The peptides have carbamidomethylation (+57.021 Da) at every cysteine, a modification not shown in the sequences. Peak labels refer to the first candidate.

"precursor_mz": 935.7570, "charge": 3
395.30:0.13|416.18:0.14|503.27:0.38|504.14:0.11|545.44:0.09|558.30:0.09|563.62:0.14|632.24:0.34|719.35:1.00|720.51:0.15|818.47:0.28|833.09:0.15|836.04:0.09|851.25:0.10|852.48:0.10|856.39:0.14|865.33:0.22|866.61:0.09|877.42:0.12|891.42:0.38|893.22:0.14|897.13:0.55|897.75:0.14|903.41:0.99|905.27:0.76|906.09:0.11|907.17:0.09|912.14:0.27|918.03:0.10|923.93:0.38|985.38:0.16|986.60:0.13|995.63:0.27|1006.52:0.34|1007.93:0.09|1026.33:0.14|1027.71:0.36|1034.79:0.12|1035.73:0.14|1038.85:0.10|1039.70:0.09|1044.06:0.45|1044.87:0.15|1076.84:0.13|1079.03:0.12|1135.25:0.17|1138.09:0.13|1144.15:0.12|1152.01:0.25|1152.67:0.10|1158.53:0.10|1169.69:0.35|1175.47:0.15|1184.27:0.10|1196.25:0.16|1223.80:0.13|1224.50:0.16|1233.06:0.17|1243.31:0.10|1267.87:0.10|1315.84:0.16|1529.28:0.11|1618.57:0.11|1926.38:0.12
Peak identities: 416.18: y3 +LQR | 503.27: y4 +S | 632.24: y5 +E | 719.35: y6 +S | 818.47: y7 +V | 905.27: y8 +S | 1006.52: y9 +T | 1027.71: y18 2+ | 1076.84: y19 2+ +V | 1233.06: y22 2+ +KPS | 865.33: y23 3+ +Q | 836.04: b15 2+ | 1044.06: b19 2+ | 1152.01: b21 2+ +SE | 1184.27: y22-H3PO4 2+ | 851.25: b16-H3PO4 2+ | 891.42: b16-H2O 2+ | 985.38: b18-H2O 2+ | 1038.85: b20-H3PO4 2+ | 903.41: precursor-H3PO4 3+ | 504.14: y4 isotope | 720.51: y6 isotope | 906.09: y8 isotope
Top hit: VLQKPSVFGS(+79.97)DSDDDETSVSESLQR 0.50; VLQKPSVFGSDS(+79.97)DDDETSVSESLQR 0.30; VLQKPS(+79.97)VFGSDSDDDETSVSESLQR 0.15
Same sequence; the site is what is uncertain.
Source protein: Nuclear speckle splicing regulatory protein 1 (Nsrp1, Q5NCR9) | Neutral mass: 2804.249 Da

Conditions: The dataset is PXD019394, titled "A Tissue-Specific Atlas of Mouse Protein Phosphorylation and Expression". The sample was obtained from Mus musculus. The sample: run type: fraction series; material: testis; extract: phosphopeptides, SCX-IMAC enrichment; fraction: 7. Proteolysis: trypsin. Instrument: LTQ Orbitrap; fragmentation: CID. Expect fragment mass errors of up to 0.5 m/z.